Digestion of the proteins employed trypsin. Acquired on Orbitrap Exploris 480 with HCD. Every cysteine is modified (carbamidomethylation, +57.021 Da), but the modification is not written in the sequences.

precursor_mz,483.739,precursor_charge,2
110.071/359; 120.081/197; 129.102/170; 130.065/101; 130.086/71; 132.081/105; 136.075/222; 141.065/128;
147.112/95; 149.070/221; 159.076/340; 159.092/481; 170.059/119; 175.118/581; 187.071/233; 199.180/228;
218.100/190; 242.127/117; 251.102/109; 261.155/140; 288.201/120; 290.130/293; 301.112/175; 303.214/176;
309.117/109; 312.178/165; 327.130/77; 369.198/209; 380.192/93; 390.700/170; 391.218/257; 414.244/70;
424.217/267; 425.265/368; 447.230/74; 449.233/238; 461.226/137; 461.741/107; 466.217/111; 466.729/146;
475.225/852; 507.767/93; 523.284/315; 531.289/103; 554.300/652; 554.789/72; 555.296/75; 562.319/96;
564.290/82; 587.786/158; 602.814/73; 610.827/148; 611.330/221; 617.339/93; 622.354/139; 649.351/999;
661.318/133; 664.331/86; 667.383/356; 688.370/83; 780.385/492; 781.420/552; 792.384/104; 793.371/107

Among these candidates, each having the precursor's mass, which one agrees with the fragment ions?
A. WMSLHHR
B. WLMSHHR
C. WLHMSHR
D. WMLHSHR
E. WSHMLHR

Result: A, WMSLHHR. Matching the b and y ions to the spectrum gives 7 for A, 5 for B, 4 for C, 5 for D and 5 for E.

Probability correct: 99%
Fragment assignments: 110.07: immonium H, 159.09: immonium W, 175.12: y1, 290.13: a2, 312.18: y2, 390.70: y6++, 449.23: y3, 475.23: precursor-NH3++, 562.32: y4, 649.35: y5, 780.39: y6